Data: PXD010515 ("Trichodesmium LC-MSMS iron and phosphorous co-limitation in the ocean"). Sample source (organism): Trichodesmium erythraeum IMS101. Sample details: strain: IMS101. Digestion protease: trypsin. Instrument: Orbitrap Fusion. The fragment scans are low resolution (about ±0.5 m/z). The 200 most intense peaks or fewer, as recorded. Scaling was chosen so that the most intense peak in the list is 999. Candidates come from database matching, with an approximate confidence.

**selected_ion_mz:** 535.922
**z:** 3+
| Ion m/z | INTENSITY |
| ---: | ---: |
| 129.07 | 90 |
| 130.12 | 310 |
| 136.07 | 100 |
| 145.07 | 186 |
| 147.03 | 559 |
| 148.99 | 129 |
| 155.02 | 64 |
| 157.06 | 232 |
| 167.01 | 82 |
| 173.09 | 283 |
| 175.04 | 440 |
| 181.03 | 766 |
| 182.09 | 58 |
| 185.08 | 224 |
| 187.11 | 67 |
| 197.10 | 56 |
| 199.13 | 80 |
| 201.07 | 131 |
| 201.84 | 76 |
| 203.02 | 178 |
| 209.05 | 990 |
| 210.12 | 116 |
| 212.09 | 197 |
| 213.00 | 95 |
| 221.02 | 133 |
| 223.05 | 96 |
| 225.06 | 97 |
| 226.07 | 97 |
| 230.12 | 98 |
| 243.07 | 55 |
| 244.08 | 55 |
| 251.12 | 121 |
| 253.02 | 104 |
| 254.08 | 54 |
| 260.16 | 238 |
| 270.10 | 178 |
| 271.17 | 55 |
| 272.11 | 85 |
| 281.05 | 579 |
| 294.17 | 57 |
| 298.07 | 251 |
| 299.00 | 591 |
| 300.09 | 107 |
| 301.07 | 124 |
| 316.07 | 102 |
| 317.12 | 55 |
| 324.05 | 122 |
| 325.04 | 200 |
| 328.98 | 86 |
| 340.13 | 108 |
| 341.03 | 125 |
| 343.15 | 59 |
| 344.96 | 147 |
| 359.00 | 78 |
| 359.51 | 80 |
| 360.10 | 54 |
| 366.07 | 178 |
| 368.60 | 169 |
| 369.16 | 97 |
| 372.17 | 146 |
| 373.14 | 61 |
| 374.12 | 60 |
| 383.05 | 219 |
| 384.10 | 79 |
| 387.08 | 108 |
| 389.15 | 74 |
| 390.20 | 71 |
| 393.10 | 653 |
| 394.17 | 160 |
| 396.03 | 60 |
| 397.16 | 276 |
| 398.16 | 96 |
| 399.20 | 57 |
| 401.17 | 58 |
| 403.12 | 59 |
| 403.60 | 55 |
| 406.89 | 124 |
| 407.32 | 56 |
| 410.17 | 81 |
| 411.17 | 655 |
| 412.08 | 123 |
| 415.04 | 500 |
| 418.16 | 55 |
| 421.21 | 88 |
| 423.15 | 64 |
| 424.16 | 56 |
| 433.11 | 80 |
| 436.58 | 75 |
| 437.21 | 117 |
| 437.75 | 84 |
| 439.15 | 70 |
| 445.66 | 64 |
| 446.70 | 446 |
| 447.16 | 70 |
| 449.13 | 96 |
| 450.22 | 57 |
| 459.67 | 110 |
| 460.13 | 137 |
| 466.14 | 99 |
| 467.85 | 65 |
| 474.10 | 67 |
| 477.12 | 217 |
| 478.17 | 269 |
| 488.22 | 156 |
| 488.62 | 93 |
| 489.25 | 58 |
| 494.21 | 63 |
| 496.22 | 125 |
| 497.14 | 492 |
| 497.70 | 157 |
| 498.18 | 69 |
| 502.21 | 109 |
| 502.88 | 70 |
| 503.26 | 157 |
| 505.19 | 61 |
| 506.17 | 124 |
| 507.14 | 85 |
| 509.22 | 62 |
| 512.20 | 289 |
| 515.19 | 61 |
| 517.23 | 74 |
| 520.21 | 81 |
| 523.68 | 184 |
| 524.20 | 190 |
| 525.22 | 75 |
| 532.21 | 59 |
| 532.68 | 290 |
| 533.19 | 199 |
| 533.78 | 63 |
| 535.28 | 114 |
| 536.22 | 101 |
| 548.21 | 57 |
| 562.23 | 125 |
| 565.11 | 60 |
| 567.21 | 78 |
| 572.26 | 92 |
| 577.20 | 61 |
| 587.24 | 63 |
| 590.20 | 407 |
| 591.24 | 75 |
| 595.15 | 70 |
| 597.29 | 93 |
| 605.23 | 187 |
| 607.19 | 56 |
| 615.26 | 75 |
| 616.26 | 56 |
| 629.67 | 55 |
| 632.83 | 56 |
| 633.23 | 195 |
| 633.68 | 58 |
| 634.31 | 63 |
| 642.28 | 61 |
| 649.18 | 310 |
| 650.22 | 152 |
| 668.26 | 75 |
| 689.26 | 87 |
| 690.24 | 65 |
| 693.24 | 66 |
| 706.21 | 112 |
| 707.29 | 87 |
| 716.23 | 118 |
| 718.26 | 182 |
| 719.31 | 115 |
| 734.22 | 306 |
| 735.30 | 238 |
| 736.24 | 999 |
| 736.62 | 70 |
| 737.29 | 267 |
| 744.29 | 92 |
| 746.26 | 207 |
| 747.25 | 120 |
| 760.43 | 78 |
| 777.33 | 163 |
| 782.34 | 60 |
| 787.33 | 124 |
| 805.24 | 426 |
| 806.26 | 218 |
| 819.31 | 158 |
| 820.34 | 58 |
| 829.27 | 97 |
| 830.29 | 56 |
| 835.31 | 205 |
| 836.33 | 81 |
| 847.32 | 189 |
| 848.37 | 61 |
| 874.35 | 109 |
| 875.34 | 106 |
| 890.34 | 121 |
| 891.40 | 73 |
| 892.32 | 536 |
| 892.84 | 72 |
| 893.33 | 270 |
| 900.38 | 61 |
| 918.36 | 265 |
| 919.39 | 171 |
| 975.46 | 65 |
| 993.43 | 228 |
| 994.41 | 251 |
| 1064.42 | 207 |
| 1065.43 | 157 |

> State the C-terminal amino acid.
Q, that is, glutamine.

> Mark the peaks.
y1 147.03; b2-H2O 209.05; y2-NH3 243.07; y2 260.16; b3-H2O 324.05; y11³⁺ 393.10; y3 397.16; y3 iso1 398.16; y7²⁺ 418.16; y8²⁺ 446.70; y4-H2O 494.21; y9²⁺ 497.14; y4 512.20; y10²⁺ 532.68; b12²⁺ 605.23; y12²⁺ 632.83; y5 649.18; y5 iso1 650.22; y6-H2O 718.26; y6 736.24; y7 835.31; y7 iso1 836.33; y8 892.32; y9 993.43; y10 1064.42; y10 iso1 1065.43

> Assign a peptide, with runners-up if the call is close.
EPDSLATGVSHDHIQ
Match probability: 0.99
Not ruled out: none found

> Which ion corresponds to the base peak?
m/z 736.24 corresponds to y6, i.e. the last 6 residues (SHDHIQ), charge 1+.

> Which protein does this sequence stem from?
Ammonium transporter (Tery_4477, Q10WB0), residues 474 to 488.

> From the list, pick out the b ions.
b12.

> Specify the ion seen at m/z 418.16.
The peak at m/z 418.16 comes from y7²⁺, that is, the last 7 residues (VSHDHIQ), charge 2+.